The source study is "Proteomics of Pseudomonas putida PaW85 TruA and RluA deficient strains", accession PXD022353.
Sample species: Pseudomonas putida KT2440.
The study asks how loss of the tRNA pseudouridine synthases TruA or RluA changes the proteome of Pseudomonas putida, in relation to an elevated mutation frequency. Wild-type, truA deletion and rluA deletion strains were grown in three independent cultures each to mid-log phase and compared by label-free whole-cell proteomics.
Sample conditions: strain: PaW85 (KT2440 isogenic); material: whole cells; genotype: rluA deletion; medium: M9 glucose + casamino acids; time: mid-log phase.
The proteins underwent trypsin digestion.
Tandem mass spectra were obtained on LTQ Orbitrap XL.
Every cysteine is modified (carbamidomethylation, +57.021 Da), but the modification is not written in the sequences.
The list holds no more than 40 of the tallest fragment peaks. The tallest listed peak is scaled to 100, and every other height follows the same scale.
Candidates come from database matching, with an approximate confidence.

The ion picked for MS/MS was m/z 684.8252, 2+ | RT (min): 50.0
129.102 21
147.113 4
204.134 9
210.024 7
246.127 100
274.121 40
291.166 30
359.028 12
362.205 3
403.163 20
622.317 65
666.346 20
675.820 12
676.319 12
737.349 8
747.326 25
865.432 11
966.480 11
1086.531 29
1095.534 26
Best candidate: CLETKDPYASGK
Confidence: 0.99
Modified residues: only the fixed ones
Chemical formula: C58H93N15O21S
Share of listed intensity explained: 85%
Bond coverage: 9 of 11
Organism: Pseudomonas putida
Observed mass: 1367.636 Da
Peak annotations: 147.113 (y1); 204.134 (y2); 291.166 (y3); 362.205 (y4); 622.317 (y6); 737.349 (y7); 865.432 (y8); 966.480 (y9); 1095.534 (y10); 274.121 (b2); 403.163 (b3); 747.326 (b6); 129.102 (y1-H2O); 246.127 (a2); 675.820 (precursor-H2O^2); 676.319 (precursor-NH3^2)